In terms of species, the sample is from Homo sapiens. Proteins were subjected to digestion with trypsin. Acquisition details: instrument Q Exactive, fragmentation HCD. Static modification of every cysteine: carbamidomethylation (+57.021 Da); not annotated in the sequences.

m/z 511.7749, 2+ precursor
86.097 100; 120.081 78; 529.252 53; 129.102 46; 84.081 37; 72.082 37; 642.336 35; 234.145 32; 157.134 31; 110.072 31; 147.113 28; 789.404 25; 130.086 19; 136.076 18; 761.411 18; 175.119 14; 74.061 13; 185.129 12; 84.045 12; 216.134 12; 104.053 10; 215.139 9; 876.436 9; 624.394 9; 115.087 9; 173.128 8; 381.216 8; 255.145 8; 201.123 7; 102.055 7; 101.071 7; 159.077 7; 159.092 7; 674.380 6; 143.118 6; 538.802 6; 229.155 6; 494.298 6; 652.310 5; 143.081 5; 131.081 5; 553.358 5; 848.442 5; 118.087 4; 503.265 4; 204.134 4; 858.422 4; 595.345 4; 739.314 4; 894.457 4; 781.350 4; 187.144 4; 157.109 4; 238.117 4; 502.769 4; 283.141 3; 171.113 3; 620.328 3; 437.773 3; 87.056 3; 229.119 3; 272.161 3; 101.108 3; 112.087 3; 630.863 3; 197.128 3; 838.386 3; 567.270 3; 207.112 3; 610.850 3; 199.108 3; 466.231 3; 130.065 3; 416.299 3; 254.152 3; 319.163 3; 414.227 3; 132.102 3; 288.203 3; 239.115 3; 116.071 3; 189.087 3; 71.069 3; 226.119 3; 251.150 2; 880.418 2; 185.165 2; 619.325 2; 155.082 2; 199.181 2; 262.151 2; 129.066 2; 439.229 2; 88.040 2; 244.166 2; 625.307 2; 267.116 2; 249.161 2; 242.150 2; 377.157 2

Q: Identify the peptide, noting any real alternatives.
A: RWADIFSK
Estimated confidence: very likely

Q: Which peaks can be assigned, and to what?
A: [(147.113, "y1"), (234.145, "y2"), (381.216, "y3"), (494.298, "y4"), (414.227, "b3"), (529.252, "b4"), (642.336, "b5"), (789.404, "b6"), (876.436, "b7"), (129.102, "y1-H2O"), (130.086, "y1-NH3"), (216.134, "y2-H2O"), (625.307, "b5-NH3"), (858.422, "b7-H2O"), (761.411, "a6"), (848.442, "a7"), (502.769, "precursor-H2O++"), (503.265, "precursor-NH3++"), (201.123, "internal-DI-CO"), (229.119, "internal-DI"), (84.081, "immonium K-NH3"), (86.097, "immonium L/I"), (88.040, "immonium D"), (101.108, "immonium K"), (112.087, "immonium R-NH3"), (120.081, "immonium F"), (159.092, "immonium W")]

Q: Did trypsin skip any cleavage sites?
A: Missed cleavage count: 1; located after R1.

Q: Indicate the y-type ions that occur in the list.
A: y1, y2, y3 and y4.

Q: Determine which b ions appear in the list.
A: b3, b4, b5, b6 and b7.